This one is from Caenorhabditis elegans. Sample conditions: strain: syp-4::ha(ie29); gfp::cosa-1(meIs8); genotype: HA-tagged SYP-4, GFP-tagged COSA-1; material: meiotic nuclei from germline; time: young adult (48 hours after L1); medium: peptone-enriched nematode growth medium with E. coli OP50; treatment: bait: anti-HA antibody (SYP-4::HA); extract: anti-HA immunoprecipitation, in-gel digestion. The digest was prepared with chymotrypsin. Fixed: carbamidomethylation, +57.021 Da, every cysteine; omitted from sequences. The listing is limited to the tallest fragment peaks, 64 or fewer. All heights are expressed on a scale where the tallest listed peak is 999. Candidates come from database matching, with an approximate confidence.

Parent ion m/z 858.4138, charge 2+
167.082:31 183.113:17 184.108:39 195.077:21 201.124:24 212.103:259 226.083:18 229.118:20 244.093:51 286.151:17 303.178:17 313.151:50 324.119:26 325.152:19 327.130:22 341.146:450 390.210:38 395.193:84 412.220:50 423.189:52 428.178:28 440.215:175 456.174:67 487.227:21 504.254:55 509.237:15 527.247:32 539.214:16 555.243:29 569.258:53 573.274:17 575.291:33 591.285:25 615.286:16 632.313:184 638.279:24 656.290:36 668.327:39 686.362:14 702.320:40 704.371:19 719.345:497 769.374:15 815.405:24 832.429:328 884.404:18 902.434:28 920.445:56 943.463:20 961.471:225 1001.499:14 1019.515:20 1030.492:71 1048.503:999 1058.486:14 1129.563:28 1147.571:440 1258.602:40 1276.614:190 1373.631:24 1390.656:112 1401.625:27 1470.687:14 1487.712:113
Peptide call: LDPNEVSEISGANSRQ
Probability: 0.99
Modifications: none; Calculated monoisotopic mass: 1714.8122 Da; Precursor error: +0.5 ppm; Cleavages seen: 13 of 15; Taxon: Caenorhabditis elegans; Termini: one end was not made by the enzyme; Order taken from the database: L1-D2, R15-Q16
Marked peaks:
- 303.178: y(2)
- 390.210: y(3)
- 504.254: y(4)
- 575.291: y(5)
- 632.313: y(6)
- 719.345: y(7)
- 832.429: y(8)
- 961.471: y(9)
- 1048.503: y(10)
- 1147.571: y(11)
- 1276.614: y(12)
- 1390.656: y(13)
- 1487.712: y(14)
- 229.118: b(2)
- 440.215: b(4)
- 569.258: b(5)
- 668.327: b(6)
- 884.404: b(8)
- 286.151: y(2)-NH3
- 487.227: y(4)-NH3
- 615.286: y(6)-NH3
- 702.320: y(7)-NH3
- 815.405: y(8)-NH3
- 943.463: y(9)-H2O
- 1030.492: y(10)-H2O
- 1129.563: y(11)-H2O
- 1258.602: y(12)-H2O
- 1373.631: y(13)-NH3
- 1470.687: y(14)-NH3
- 423.189: b(4)-NH3
- 201.124: a(2)
- 412.220: a(4)
- 184.108: int. PN-CO
- 212.103: int. PN
- 226.083: int. NE-H2O
- 244.093: int. NE
- 327.130: int. DPN
- 341.146: int. PNE
- 456.174: int. DPNE
- 527.247: int. PNEVS
- 656.290: int. PNEVSE